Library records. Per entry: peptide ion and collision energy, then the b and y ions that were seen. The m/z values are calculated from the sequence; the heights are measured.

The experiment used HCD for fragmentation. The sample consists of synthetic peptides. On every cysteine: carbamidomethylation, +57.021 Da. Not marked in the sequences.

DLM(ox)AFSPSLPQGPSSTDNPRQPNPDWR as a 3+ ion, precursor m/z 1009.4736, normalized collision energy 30
175.119 8 y1
229.118 4 b2
361.198 61 y2
376.154 45 b3
447.191 34 b4
573.278 2 y4
583.297 3 y9(2+)
594.259 14 b5
640.318 8 y10(2+)
681.291 10 b6
784.374 7 y6
791.871 2 y13(2+)
883.914 6 y15(2+)
912.425 15 y16(2+)
912.432 15 y7
976.454 3 y17(2+)
978.460 3 b9
1024.980 84 y18(2+)
1081.522 10 y19(2+)
1125.038 7 y20(2+)
1173.565 100 y21(2+)
1217.081 67 y22(2+)
1279.629 11 y10
1290.615 28 y23(2+)
1326.134 17 y24(2+)

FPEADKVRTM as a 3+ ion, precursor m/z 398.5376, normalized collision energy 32
150.058 11 y1
251.106 11 y2
317.689 14 y5(2+)
375.202 7 y6(2+)
407.207 48 y3
410.721 22 y7(2+)
475.242 44 y8(2+)
506.276 71 y4
523.769 81 y9(2+)
634.370 69 y5
749.397 42 y6
820.435 100 y7
949.477 70 y8

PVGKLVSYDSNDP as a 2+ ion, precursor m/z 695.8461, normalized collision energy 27
116.071 33 y1
197.128 11 b2
231.098 19 y2
254.150 1 b3
345.140 2 y3
382.245 9 b4
422.750 1 b8(2+)
480.263 6 b9(2+)
495.329 9 b5
523.779 3 b10(2+)
547.199 2 y5
580.801 4 b11(2+)
594.397 31 b6
638.314 100 b12(2+)
647.320 1 y12(2+)
681.429 7 b7
710.263 2 y6
797.295 4 y7
844.493 9 b8
896.363 1 y8
959.520 9 b9
1046.552 5 b10
1160.595 9 b11
1194.564 8 y11
1275.622 20 b12
1293.632 1 y12

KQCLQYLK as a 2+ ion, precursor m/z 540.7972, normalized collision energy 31
147.113 100 y1
257.161 11 b2
260.197 44 y2
329.671 16 b5(2+)
411.202 5 b6(2+)
423.260 32 y3
467.744 10 b7(2+)
530.276 15 b4
551.319 16 y4
658.334 38 b5
664.403 12 y5
821.397 48 b6
824.433 72 y6
934.482 42 b7
952.492 43 y7

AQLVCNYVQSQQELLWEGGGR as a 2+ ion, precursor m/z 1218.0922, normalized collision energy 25
200.103 10 b2
313.187 40 b3
346.183 48 y4
412.255 9 b4
475.226 64 y5
572.286 5 b5
661.305 100 y6
686.329 6 b6
774.389 44 y7
849.392 26 b7
887.473 19 y8
948.461 9 b8
1012.468 8 y17(2+)
1016.516 23 y9
1076.519 10 b9
1118.544 16 y19(2+)
1144.575 22 y10
1272.633 22 y11
1359.665 66 y12
1487.724 68 y13
1586.792 41 y14
1661.795 7 b14
1749.855 14 y15
1774.879 23 b15
1863.898 7 y16